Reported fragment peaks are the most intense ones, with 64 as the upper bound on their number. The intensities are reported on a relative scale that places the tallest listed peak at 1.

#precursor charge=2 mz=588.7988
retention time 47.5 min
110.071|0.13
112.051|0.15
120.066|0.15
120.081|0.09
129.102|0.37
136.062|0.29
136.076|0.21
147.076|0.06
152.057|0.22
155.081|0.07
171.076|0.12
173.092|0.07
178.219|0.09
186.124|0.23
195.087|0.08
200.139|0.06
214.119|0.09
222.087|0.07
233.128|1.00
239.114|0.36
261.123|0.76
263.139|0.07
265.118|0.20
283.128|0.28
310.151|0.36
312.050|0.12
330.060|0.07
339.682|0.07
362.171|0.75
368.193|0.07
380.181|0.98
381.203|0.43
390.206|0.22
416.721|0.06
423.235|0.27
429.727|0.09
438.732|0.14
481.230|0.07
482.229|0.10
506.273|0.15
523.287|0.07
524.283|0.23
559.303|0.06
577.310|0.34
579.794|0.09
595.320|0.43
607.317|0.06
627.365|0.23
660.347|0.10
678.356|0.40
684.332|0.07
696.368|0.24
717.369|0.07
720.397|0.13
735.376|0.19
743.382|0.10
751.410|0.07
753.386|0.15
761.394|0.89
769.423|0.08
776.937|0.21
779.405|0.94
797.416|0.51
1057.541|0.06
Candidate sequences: {"THALTATTPYT": "99%"}
Molecular formula: C52H81N13O18 | Precursor error: +0.7 ppm | Backbone bonds with an ion: 9 of 10 | Source protein: D-beta-hydroxybutyrate dehydrogenase, mitochondrial (BDH1, Q02338) | Protein positions: 303-313 | Species: Homo sapiens | Order taken from the database: T1-H2
Labelled peaks:
120.07  y1
283.13  y2
380.18  y3
481.23  y4
239.11  b2
310.15  b3
423.24  b4
524.28  b5
595.32  b6
696.37  b7
797.42  b8
1057.54  b10
265.12  y2-H2O
362.17  y3-H2O
506.27  b5-H2O
577.31  b6-H2O
678.36  b7-H2O
339.68  b7-H2O 2+
779.41  b8-H2O
390.21  b8-H2O 2+
438.73  b9-H2O 2+
769.42  a8
579.79  parent-H2O 2+
155.08  internal-TA-H2O
173.09  internal-TA
233.13  internal-PY-CO
261.12  internal-PY
110.07  immonium H
136.08  immonium Y

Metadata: Taxon: Homo sapiens. Sample conditions: extract: HLA-I bound peptides (immunoprecipitation). The peptides under study were measured in the absence of a protease digestion step. Data were collected with HCD fragmentation on Orbitrap Fusion Lumos.